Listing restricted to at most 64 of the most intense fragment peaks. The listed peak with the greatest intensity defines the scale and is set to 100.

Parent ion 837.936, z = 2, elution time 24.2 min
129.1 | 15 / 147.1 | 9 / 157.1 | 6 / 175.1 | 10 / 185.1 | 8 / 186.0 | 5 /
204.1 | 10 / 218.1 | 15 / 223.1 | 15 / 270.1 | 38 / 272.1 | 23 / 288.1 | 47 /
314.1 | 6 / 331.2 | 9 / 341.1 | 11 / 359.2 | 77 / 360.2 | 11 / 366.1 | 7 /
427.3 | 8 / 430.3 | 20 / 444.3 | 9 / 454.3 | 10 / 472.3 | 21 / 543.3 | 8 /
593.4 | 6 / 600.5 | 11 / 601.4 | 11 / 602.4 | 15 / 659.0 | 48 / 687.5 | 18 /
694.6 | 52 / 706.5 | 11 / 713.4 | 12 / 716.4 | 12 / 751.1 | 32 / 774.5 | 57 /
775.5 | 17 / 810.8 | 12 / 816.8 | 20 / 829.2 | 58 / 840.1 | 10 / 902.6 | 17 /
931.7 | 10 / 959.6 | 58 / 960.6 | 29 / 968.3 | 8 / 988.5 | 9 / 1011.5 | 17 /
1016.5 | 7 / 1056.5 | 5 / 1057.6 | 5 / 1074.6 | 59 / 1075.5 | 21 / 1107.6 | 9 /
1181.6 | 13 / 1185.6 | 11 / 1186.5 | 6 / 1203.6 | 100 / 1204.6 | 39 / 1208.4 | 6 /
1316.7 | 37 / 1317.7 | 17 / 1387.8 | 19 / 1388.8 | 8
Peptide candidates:
* SSLAIEDGKSSGLGTPR 99%
Modifications: none
Intensity explained: 80%
Backbone bonds with an ion: 12 of 16
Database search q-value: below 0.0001
From protein: Pleckstrin homology domain-containing family G member 3 (Plekhg3, Q4VAC9)
Location: 736-752
Measured neutral mass: 1673.857 Da
Residues the ladder does not order: S1-L3, G14-T15, P16-R17
Matched peaks: 147.1 (a2+), 157.1 (b2-H2O+), 175.1 (b2+ or y1+), 270.1 (b3-H2O+), 272.1 (y2+), 288.1 (b3+), 331.2 (a4+), 341.1 (b4-H2O+), 359.2 (b4+), 360.2 (b4+ 13C), 430.3 (y4+), 444.3 (a5+), 454.3 (b5-H2O+), 472.3 (b5+), 543.3 (y5+), 593.4 (y12-H2O++), 600.5 (y6+), 602.4 (y12++), 659.0 (y13++), 687.5 (y7+), 694.6 (y14++), 716.4 (b7+), 751.1 (y15++ or b16++), 774.5 (y8+), 775.5 (y8+ 13C), 829.2 (precursor-H2O++), 902.6 (y9+), 959.6 (y10+), 960.6 (y10+ 13C), 988.5 (b10+), 1056.5 (y11-H2O+), 1074.6 (y11+), 1185.6 (y12-H2O+), 1203.6 (y12+), 1204.6 (y12+ 13C), 1316.7 (y13+), 1317.7 (y13+ 13C), 1387.8 (y14+), 1388.8 (y14+ 13C)

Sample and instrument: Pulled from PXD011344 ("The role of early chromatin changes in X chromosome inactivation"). The sample was sourced from Mus musculus. Experimental condition: strain: TX1072 female embryonic stem cell line or derived clone; material: embryonic stem cell nuclear extract; extract: anti-FLAG immunoprecipitation, on-bead digest. Protease for the digest: trypsin. Recorded with HCD fragmentation (instrument: Orbitrap Fusion). The fragment scans are low resolution (about ±0.5 m/z).